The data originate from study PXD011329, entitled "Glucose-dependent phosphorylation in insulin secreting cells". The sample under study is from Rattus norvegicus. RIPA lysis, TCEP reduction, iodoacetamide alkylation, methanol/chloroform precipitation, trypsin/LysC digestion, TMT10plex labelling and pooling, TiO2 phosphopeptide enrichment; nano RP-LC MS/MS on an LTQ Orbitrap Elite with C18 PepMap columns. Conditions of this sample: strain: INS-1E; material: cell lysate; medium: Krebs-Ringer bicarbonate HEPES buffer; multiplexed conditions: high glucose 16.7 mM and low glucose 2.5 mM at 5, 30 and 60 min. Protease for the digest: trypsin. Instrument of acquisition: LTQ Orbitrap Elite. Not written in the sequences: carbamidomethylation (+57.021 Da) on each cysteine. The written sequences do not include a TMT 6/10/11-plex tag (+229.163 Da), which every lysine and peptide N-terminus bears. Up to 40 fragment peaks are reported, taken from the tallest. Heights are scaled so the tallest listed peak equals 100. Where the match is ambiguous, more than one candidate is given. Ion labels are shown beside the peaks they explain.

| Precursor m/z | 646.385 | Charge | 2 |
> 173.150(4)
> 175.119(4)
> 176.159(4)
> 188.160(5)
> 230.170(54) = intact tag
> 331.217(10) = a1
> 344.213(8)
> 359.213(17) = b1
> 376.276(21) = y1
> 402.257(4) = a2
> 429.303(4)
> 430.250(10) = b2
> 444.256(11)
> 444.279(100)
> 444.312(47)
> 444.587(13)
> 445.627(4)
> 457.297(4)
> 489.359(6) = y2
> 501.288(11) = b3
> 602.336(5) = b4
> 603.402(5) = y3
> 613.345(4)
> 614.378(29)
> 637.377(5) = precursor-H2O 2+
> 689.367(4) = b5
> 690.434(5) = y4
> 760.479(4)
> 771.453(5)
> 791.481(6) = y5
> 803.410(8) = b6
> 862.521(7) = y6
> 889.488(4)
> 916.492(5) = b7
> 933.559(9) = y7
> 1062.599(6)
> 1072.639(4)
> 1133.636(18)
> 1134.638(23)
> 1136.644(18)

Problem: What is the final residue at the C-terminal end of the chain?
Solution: It is lysine (K).

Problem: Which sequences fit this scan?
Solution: EAATSNLK - 0.99

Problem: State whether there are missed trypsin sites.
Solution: Zero missed sites.